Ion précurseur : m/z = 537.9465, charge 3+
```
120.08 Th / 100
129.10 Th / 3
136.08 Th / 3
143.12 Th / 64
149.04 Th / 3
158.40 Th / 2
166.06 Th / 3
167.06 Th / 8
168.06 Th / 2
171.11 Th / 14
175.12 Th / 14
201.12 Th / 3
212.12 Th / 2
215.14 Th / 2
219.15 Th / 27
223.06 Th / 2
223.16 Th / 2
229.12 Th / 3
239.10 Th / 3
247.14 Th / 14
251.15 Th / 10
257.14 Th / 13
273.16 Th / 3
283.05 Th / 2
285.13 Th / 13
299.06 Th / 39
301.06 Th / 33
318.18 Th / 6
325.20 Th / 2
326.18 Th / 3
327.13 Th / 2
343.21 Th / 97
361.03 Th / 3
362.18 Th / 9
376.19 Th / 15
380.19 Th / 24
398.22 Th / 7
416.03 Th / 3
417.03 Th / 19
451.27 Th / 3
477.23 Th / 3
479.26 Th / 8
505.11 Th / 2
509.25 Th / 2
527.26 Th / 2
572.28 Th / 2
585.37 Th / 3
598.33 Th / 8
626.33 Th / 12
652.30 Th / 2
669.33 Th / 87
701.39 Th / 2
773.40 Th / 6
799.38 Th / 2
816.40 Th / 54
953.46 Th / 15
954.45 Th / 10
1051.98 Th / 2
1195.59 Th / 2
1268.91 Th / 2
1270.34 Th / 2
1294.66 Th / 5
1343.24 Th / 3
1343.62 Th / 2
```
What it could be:
1. GLFVEIHFPNDPAR: very high
Mods: none | Molecular formula: C75H110N20O20 | Monoisotopic mass: 1610.8205 Da | Precursor mass error: -1.8 ppm | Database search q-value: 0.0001 | Order taken from the database: G1-L2, E5-I6, N10-D11, P12-A13
What each peak is:
```
120.08 Th / 100 (immonium F)
129.10 Th / 3 (unknown)
136.08 Th / 3 (unknown)
143.12 Th / 64 (a2)
149.04 Th / 3 (unknown)
158.40 Th / 2 (unknown)
166.06 Th / 3 (unknown)
167.06 Th / 8 (unknown)
168.06 Th / 2 (unknown)
171.11 Th / 14 (b2)
175.12 Th / 14 (y1)
201.12 Th / 3 (internal VE-CO)
212.12 Th / 2 (unknown)
215.14 Th / 2 (unknown)
219.15 Th / 27 (internal FV-CO)
223.06 Th / 2 (unknown)
223.16 Th / 2 (internal IH-CO)
229.12 Th / 3 (internal VE)
239.10 Th / 3 (unknown)
247.14 Th / 14 (internal FV)
251.15 Th / 10 (internal IH)
257.14 Th / 13 (internal HF-CO)
273.16 Th / 3 (unknown)
283.05 Th / 2 (unknown)
285.13 Th / 13 (internal HF)
299.06 Th / 39 (unknown)
301.06 Th / 33 (unknown)
318.18 Th / 6 (b3)
325.20 Th / 2 (y3-H2O)
326.18 Th / 3 (y3-NH3)
327.13 Th / 2 (unknown)
343.21 Th / 97 (y3)
361.03 Th / 3 (unknown)
362.18 Th / 9 (internal EIH-H2O)
376.19 Th / 15 (internal FVE)
380.19 Th / 24 (internal EIH)
398.22 Th / 7 (internal IHF)
416.03 Th / 3 (unknown)
417.03 Th / 19 (unknown)
451.27 Th / 3 (unknown)
477.23 Th / 3 (y8^2)
479.26 Th / 8 (internal VEIH)
505.11 Th / 2 (unknown)
509.25 Th / 2 (unknown)
527.26 Th / 2 (internal EIHF)
572.28 Th / 2 (y5)
585.37 Th / 3 (unknown)
598.33 Th / 8 (unknown)
626.33 Th / 12 (unknown)
652.30 Th / 2 (y6-NH3)
669.33 Th / 87 (y6)
701.39 Th / 2 (unknown)
773.40 Th / 6 (unknown)
799.38 Th / 2 (y7-NH3)
816.40 Th / 54 (y7)
953.46 Th / 15 (y8)
954.45 Th / 10 (unknown)
1051.98 Th / 2 (unknown)
1195.59 Th / 2 (y10)
1268.91 Th / 2 (unknown)
1270.34 Th / 2 (unknown)
1294.66 Th / 5 (y11)
1343.24 Th / 3 (unknown)
1343.62 Th / 2 (unknown)
```

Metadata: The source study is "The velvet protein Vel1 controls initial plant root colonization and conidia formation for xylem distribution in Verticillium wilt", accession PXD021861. The specimen is from Verticillium dahliae JR2. Recorded for this sample: strain: JR2; material: mycelium; medium: potato dextrose medium; time: 72 h growth; extract: GFP-Trap affinity pull-down. For digestion, trypsin was used. Data were collected on Q Exactive HF. Charge deconvolution was applied to those fragments whose charge was readable.